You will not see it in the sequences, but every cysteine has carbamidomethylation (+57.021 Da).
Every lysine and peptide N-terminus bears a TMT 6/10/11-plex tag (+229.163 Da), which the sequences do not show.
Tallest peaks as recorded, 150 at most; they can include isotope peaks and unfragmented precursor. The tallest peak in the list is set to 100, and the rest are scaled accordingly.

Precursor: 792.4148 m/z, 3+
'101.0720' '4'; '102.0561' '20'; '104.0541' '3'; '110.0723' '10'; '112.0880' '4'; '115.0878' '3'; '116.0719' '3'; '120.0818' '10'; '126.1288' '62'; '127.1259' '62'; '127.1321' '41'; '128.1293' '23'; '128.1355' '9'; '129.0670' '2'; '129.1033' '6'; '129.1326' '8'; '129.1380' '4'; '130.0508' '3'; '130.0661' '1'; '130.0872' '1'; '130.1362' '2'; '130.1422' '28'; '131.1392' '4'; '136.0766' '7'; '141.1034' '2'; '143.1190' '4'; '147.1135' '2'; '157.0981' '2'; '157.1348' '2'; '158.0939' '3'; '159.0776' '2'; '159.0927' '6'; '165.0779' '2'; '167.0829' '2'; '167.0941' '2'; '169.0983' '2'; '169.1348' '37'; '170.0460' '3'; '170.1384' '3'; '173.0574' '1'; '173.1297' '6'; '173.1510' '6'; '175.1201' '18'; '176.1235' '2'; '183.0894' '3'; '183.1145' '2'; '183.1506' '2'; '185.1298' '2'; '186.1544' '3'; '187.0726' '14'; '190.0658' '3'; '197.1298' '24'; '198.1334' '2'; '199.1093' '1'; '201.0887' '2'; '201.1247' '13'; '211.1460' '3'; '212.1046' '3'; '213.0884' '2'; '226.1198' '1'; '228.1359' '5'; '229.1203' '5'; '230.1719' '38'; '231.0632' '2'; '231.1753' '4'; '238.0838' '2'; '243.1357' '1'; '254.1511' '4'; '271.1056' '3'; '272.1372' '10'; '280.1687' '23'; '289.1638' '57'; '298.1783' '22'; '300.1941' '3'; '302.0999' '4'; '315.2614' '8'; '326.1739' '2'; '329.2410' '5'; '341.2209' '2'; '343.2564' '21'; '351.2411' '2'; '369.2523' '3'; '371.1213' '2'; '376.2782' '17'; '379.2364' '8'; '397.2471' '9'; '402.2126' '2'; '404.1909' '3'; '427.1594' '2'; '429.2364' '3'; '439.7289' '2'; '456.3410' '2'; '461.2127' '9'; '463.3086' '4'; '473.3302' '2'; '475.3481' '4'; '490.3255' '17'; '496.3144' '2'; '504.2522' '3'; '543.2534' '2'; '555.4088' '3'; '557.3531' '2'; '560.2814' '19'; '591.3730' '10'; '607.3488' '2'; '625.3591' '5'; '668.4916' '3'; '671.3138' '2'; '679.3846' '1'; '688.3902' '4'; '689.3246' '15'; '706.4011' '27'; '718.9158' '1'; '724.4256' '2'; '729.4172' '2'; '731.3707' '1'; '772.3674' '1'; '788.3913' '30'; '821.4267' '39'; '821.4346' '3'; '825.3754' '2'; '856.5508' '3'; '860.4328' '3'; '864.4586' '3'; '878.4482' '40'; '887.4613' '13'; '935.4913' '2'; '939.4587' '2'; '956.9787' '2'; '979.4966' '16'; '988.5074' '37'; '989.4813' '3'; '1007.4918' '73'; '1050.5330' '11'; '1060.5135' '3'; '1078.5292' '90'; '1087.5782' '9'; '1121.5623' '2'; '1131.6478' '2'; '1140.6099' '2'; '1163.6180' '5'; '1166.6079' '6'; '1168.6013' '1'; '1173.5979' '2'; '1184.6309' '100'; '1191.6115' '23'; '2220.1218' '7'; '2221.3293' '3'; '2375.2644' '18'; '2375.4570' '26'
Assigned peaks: 175.12 (y1 +R), 289.16 (y2 +N), 404.19 (y3 +D), 461.21 (y4 +G), 560.28 (y5 +V), 689.32 (y6 +E), 788.39 (y7 +V), 887.46 (y8 +V), 988.51 (y9 +T), 1087.58 (y10 +V), 1184.63 (y11 +P), 343.26 (b1 +I), 490.33 (b2 +F), 591.37 (b3 +T), 706.40 (b4 +D), 821.43 (b5 +D), 878.45 (b6 +G), 1007.49 (b7 +E), 1078.53 (b8 +A), 1191.61 (b9 +I), 158.09 (y1-NH3), 272.14 (y2-NH3), 543.25 (y5-NH3), 671.31 (y6-H2O), 688.39 (b4-H2O), 860.43 (b6-H2O), 989.48 (b7-H2O), 1060.51 (b8-H2O), 1173.60 (b9-H2O), 315.26 (a1), 979.50 (a7), 1050.53 (a8), 1163.62 (a9), 129.10 (int(VG-CO)), 157.10 (int(VG)), 157.13 (int(AI-CO)), 159.08 (int(GE-CO)), 169.13 (int(PV-CO)), 173.06 (int(DG)), 173.13 (int(VT-CO)), 183.11 (int(VT-H2O)), 183.15 (int(IP-CO)), 185.13 (int(AI)), 187.07 (int(GE)), 197.13 (int(PV)), 201.09 (int(EA)), 201.12 (int(VT)), 211.15 (int(IP)), 229.12 (int(VE)), 231.06 (int(DD)), 280.17 (int(PVT-H2O)), 298.18 (int(PVT)), 300.19 (int(VTV)), 302.10 (int(DGE)), 397.25 (int(PVTV)), 429.24 (int(TVVE)), 496.31 (int(PVTVV)), 625.36 (int(PVTVVE)), 102.06 (immonium E), 112.09 (immonium R-NH3), 120.08 (immonium F), 230.17 (tag ion), 126.13 (reporter ion), 127.13 (reporter ion), 127.13 (reporter ion), 128.13 (reporter ion), 128.14 (reporter ion), 129.13 (reporter ion), 129.14 (reporter ion), 130.14 (reporter ion), 130.14 (reporter ion), 131.14 (reporter ion), 170.14 (int(PV-CO)+i), 176.12 (y1+i), 198.13 (int(PV)+i), 231.18 (tag ion+i)
Candidates:
- IFTDDGEAIPVTVVEVGDNR (prob. 99%)
PTMs: only the fixed ones
Theoretical neutral mass: 2374.2219 Da
Precursor mass error: +0.3 ppm
Intensity explained: 82%
Backbone bonds with an ion: 19 of 19
Species: Cupriavidus necator
Precursor neutral mass: 2374.223 Da

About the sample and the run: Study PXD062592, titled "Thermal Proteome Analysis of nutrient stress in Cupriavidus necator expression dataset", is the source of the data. Organism(s): Cupriavidus necator H16. Cells lysed in urea or heated over a 30–100 °C gradient then lysed; tryptic digestion, TMT-10plex labelling for thermal profiling; nano-LC C18, 300 min gradient; Q Exactive positive mode, top-12 DDA HCD; MaxQuant search. Recorded for this sample: strain: H16; material: cells. Protein cleavage by trypsin. MS/MS acquired on Q Exactive. Processing: isotope clusters collapsed and converted to charge 1; other peaks left as measured.